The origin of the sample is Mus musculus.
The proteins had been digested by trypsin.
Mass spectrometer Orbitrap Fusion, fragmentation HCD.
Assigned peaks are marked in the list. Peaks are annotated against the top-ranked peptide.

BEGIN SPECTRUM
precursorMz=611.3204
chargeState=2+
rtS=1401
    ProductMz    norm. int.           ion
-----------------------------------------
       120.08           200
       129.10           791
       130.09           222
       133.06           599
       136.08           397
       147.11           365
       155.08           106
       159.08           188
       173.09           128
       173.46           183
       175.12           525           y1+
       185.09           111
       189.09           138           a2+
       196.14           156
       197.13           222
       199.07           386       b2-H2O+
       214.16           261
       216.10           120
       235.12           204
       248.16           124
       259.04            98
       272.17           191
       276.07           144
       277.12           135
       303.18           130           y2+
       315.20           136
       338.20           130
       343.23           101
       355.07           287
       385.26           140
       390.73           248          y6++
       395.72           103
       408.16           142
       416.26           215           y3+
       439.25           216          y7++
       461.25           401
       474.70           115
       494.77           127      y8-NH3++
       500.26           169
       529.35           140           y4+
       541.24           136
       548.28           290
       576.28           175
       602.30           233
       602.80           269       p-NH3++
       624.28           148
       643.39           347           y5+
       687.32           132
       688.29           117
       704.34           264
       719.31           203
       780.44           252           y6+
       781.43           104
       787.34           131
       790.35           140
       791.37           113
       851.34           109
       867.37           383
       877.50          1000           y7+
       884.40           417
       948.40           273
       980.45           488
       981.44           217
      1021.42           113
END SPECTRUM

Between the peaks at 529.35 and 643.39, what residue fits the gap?
Delta = 114.04; match: asparagine (N) (residue mass 114.04).

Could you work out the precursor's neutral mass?
1220.626 Da, from (m/z − 1.00728) × 2.

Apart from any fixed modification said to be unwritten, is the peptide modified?
None.

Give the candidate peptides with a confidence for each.
DTQPHNILQR
Reliability: 0.99

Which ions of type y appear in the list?
y1, y2, y3, y4, y5, y6 and y7.

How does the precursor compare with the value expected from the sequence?
The deviation from the calculated m/z of 611.3204 is +0.1 ppm.

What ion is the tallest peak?
Assignment for m/z 877.50: y7+, i.e. the last 7 residues (PHNILQR), charge 1+.

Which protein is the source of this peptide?
Nuclear receptor-interacting protein 3 (Nrip3, Q9JJR9), residues 57 to 66.